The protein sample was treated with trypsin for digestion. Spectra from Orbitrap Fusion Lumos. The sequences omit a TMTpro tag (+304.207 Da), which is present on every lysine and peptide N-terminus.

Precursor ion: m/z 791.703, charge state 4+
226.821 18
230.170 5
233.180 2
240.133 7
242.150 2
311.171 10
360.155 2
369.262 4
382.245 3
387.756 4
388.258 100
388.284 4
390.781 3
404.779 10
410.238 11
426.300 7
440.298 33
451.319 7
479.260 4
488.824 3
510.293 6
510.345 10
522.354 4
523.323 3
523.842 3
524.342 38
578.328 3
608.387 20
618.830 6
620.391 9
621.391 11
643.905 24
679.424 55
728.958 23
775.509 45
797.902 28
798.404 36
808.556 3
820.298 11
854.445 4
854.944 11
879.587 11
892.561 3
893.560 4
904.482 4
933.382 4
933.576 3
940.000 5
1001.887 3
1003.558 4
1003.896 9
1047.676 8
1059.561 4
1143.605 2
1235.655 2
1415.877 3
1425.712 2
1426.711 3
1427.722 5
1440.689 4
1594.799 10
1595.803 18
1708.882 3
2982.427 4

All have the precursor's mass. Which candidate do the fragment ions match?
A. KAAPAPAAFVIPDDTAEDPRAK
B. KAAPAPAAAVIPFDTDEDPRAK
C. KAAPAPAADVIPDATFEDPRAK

The answer is B.

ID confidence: near certain
Assignments:
y3^3 226.821
int(AAP) 240.133
int(AAV) 242.150
int(AAPA) 311.171
int(PFD) 360.155
b1^2 369.262
y4^2 388.258
b2^2 404.779
int(PAAAV) 410.238
b3^2 440.298
y1 451.319
int(PAPAAA) 479.260
b4^2 488.824
y6^2 510.293
y2 522.354
int(PAAAVI) 523.323
b5^2 524.342
b7^2 608.387
b8^2 643.905
b9^2 679.424
b10^2 728.958
y4 775.509
y11^2 797.902
y11^2 13C 798.404
b2 808.556
y12^2 854.445
b3 879.587
b5 1047.676
y8 1235.655
y11 1594.799
y11 13C 1595.803